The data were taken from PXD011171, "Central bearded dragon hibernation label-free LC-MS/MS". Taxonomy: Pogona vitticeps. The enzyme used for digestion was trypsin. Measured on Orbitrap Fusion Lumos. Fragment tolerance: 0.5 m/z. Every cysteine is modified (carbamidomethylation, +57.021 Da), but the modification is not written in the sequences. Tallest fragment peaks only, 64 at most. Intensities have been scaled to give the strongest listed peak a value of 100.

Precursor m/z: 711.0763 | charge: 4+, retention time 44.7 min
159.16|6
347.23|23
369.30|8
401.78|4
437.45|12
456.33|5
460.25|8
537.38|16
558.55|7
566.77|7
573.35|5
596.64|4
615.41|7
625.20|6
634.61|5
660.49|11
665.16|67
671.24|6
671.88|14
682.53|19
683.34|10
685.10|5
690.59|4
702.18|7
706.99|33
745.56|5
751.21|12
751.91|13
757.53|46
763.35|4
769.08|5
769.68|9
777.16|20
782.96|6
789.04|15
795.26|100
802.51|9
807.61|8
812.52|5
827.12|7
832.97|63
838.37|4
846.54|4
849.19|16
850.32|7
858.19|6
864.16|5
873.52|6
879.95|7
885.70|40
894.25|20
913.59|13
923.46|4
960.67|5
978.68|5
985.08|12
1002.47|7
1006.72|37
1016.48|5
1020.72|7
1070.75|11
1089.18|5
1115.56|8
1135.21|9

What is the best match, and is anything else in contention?
- DACIIEKGEENCGHLIEAHKACMR: secure

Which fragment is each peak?
159.16 a2; 347.23 b3; 401.78 y6++; 437.45 y7++; 460.25 b4; 537.38 y4; 558.55 y9++; 573.35 b5; 665.16 y5; 706.99 prec-H2O++++; 802.51 y6; 807.61 b14++; 812.52 b7-H2O; 849.19 y14++; 864.16 b15++; 873.52 y7; 913.59 y15++; 985.08 b17++; 1002.47 y8; 1006.72 y17++; 1016.48 b9; 1020.72 b18++; 1070.75 y18++; 1089.18 b19++; 1115.56 y9; 1135.21 y19++

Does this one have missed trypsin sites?
After K7 and K20; 2 in total.

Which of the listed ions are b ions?
b3, b4, b5, b9, b14, b15, b17, b18 and b19.

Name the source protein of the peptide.
Cytochrome c oxidase copper chaperone (COX17, A0A6J0TGD8), residues 38 to 61.

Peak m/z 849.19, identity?
The peak at m/z 849.19 belongs to y14++, i.e. the last 14 residues (NCGHLIEAHKACMR), charge 2+.